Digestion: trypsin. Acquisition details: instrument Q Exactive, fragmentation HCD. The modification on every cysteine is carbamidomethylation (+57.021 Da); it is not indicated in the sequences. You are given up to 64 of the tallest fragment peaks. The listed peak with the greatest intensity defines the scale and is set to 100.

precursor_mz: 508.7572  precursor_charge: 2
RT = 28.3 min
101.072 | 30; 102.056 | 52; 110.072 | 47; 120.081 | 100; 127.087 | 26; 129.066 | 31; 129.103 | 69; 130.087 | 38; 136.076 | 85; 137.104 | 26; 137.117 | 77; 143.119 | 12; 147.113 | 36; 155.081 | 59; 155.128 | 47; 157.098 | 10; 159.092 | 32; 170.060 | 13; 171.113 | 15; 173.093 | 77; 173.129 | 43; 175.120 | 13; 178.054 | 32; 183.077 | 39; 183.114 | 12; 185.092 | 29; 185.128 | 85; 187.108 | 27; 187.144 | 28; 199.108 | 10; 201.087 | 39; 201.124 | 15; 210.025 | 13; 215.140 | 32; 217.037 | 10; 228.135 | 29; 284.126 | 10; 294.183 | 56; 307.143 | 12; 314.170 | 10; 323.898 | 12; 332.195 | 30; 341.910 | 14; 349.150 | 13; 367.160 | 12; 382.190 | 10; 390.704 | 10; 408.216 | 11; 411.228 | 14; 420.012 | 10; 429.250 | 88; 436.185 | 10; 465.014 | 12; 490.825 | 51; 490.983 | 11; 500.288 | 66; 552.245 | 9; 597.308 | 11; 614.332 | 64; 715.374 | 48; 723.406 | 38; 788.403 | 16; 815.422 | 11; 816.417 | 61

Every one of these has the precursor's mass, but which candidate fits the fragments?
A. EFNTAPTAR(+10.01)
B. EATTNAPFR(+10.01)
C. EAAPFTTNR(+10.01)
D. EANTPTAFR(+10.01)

B, peptide EATTNAPFR(+10.01). Totals of matched b and y ions: 1 for A, 8 for B, 3 for C and 4 for D.

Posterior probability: 0.99
Interpreted peaks:
a1: 102.056
imm F: 120.081
a2: 173.093
b2-H2O: 183.077
y1: 185.128
b2: 201.087
b3-H2O: 284.126
y2: 332.195
y3: 429.250
y4: 500.288
y5-NH3: 597.308
y5: 614.332
y6: 715.374
y7: 816.417